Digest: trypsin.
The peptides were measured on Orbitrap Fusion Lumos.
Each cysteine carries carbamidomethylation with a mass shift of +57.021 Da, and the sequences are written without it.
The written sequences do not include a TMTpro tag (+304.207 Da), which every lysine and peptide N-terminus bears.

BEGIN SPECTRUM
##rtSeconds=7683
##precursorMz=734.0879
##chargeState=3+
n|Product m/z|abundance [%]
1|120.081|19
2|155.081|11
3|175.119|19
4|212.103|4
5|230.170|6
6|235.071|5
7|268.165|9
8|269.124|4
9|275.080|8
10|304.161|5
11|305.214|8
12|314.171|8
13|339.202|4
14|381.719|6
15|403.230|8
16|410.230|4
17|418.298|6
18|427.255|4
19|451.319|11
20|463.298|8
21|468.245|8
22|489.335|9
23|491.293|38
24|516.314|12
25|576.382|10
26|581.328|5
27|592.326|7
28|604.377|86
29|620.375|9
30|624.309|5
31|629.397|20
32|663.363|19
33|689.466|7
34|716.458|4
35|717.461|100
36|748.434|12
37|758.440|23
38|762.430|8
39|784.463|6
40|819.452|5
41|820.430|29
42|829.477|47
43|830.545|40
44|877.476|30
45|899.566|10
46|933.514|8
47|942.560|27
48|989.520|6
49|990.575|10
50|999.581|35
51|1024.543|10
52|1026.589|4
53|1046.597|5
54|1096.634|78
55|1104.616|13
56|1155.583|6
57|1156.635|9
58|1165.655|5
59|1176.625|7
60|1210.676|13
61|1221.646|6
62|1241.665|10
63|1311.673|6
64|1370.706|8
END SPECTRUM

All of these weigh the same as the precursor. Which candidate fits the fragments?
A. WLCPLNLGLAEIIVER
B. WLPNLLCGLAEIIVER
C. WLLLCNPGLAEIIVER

C, peptide WLLLCNPGLAEIIVER. The number of matched b and y ions is 11 for A, 11 for B and 18 for C.

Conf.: 0.99
Fragment assignments:
ion	m/z
y1 +R	175.12
y2 +E	304.16
y3 +V	403.23
y4 +I	516.31
y5 +I	629.40
y6 +E	758.44
y7 +A	829.48
y8 +L	942.56
y9 +G	999.58
y10 +P	1096.63
y11 +N	1210.68
y12 +C	1370.71
b1 +W	491.29
b2 +L	604.38
b3 +L	717.46
b4 +L	830.55
b5 +C	990.58
b6 +N	1104.62
b8-NH3	1241.67
a1	463.30
a2	576.38
a3	689.47
int. PG	155.08
int. NP	212.10
int. PGL	268.17
int. NPG	269.12
int. CN	275.08
int. LAE	314.17
int. PGLA	339.20
int. LAEI	427.26
int. PGLAE	468.25
int. PGLAEI	581.33
cleaved tag	305.21
Probable second peptide in the scan: LAMQEFMILPVGASSFR, 3+, precursor 734.40. Ions: b2 489.34, b3 620.38, y6 624.31, b4 748.43, y8 820.43, b5 877.48, y9 933.51, b6 1024.54, y10 1046.60, b7 1155.58